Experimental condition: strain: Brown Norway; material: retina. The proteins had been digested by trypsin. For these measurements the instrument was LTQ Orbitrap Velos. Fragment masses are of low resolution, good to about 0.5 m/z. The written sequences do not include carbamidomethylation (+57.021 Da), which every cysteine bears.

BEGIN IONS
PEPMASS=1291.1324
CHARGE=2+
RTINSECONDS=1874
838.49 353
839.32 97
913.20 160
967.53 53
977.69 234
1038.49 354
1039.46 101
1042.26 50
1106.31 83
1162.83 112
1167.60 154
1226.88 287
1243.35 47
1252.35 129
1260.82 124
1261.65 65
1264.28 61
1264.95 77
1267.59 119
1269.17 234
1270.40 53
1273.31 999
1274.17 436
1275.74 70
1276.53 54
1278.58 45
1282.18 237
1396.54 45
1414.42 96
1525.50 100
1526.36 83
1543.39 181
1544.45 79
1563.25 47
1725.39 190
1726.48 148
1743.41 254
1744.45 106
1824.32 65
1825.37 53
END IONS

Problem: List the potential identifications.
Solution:
1) EKLQEEMLQREEAESTLQSFR, 99%

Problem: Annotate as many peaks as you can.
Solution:
m/z 838.49: y7
m/z 967.53: y8
m/z 1038.49: y9
m/z 1167.60: y10
m/z 913.20: y15^2+
m/z 977.69: y16^2+
m/z 1042.26: y17^2+
m/z 1106.31: y18^2+
m/z 1162.83: y19^2+
m/z 1226.88: y20^2+
m/z 1414.42: b11
m/z 1543.39: b12
m/z 1278.58: y11-18
m/z 1267.59: b10-18
m/z 1396.54: b11-18
m/z 1525.50: b12-18
m/z 1282.18: parent-18^2+
m/z 839.32: y7 13C
m/z 1039.46: y9 13C
m/z 1526.36: b12-18 13C
m/z 1544.45: b12 13C

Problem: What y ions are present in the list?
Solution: y7, y8, y9, y10, y15, y16, y17, y18, y19 and y20.

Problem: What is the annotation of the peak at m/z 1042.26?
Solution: That's y17^2+ at m/z 1042.26, in other words the last 17 residues (EEMLQREEAESTLQSFR), charge 2+.

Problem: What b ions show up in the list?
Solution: b11 and b12.

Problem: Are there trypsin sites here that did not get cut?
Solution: 2, located after K2 and R10.